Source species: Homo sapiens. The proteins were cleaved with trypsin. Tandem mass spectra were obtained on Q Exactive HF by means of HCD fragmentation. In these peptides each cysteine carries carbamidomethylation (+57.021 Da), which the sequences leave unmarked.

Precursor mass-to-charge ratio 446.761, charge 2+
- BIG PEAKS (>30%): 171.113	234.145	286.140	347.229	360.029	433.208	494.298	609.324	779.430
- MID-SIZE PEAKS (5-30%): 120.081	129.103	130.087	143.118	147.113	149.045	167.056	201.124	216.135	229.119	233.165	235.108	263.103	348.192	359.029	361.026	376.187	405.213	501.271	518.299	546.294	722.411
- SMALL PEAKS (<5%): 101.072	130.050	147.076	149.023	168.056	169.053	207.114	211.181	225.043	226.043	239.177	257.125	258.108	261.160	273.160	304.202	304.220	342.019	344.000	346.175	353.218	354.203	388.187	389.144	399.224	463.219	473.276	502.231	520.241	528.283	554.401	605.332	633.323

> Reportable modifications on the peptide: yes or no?
Negative.

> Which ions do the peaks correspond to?
| m/z | ion |
|---|---|
| 147.113 | y1 +K |
| 234.145 | y2 +S |
| 347.229 | y3 +L |
| 494.298 | y4 +F |
| 609.324 | y5 +D |
| 722.411 | y6 +I |
| 779.430 | y7 +G |
| 171.113 | b2 +IG |
| 399.224 | b4 +ID |
| 546.294 | b5 +F |
| 129.103 | y1-H2O |
| 130.087 | y1-NH3 |
| 216.135 | y2-H2O |
| 528.283 | b5-H2O |
| 143.118 | a2 |
| 518.299 | a5 |
| 201.124 | int. LS |
| 229.119 | int. ID |
| 233.165 | int. FL-CO |
| 235.108 | int. DF-CO |
| 261.160 | int. FL |
| 263.103 | int. DF |
| 286.140 | int. GID |
| 348.192 | int. FLS |
| 376.187 | int. IDF |
| 433.208 | int. GIDF |
| 463.219 | int. DFLS |
| 120.081 | imm(F) |

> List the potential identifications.
IGIDFLSK
ID confidence: very strong
Also possible: -